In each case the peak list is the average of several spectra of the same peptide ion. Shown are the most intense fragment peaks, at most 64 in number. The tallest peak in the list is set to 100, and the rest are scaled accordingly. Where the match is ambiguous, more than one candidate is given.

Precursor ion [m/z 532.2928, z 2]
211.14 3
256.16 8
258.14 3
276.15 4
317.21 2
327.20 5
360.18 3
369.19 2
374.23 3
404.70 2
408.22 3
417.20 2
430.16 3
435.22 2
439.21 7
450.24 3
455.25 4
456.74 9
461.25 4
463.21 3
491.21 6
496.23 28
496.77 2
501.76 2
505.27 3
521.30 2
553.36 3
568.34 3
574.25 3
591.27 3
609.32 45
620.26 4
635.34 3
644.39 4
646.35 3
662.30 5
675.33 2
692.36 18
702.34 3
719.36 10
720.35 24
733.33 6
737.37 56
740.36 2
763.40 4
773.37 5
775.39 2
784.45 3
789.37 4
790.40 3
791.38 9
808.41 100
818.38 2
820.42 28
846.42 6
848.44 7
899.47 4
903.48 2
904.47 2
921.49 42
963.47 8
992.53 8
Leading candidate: AALAQLGYEK (confidence 99%)
Mods: none | Molecular formula: C48H78N12O15 | Monoisotopic mass: 1062.5710 Da | Backbone bonds with an ion: 8 of 9 | Organism: Zea mays
Fragment matches: y2 = 276.15, y3 = 439.21, y4 = 496.23, y5 = 609.32, y6 = 737.37, y6(2+) = 369.19, y7 = 808.41, y7(2+) = 404.70, y8 = 921.49, y8(2+) = 461.25, y9 = 992.53, y9(2+) = 496.77, b3 = 256.16, b4 = 327.20, b5 = 455.25, b6 = 568.34, y2-H2O = 258.14, y6-H2O = 719.36, y6-NH3 = 720.35, y6-H2O(2+) = 360.18, y7-H2O = 790.40, y7-NH3 = 791.38, y8-H2O = 903.48, y8-NH3 = 904.47, int. LGYE = 463.21

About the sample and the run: The sample comes from Zea mays. Dissociation method: CID.